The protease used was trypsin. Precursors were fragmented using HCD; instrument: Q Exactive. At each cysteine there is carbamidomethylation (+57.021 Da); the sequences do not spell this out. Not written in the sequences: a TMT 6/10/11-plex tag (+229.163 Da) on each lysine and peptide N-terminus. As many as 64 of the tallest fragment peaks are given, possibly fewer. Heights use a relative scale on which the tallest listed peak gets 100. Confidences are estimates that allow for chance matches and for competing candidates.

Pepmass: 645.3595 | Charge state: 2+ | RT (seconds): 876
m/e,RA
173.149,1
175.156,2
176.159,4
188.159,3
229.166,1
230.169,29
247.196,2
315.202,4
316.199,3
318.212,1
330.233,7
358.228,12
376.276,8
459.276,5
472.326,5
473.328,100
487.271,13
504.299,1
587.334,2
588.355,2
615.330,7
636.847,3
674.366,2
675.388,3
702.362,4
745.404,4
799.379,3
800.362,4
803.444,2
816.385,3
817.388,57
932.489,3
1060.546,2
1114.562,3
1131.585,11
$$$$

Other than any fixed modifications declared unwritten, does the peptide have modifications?
The answer is no.

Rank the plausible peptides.
* QEQSDPK [almost certain]

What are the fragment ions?
230.17 → whole tag
330.23 → a1+
358.23 → b1+
376.28 → y1+
459.28 → a2+
473.33 → y2+
487.27 → b2+
587.33 → a3+
588.36 → y3+
615.33 → b3+
636.85 → parent-NH3++
674.37 → a4+
675.39 → y4+
702.36 → b4+
799.38 → b5-H2O+
800.36 → b5-NH3+
803.44 → y5+
817.39 → b5+
932.49 → y6+

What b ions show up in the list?
b1, b2, b3, b4 and b5.

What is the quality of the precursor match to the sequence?
Error +1.2 ppm vs. calculated m/z 645.3587.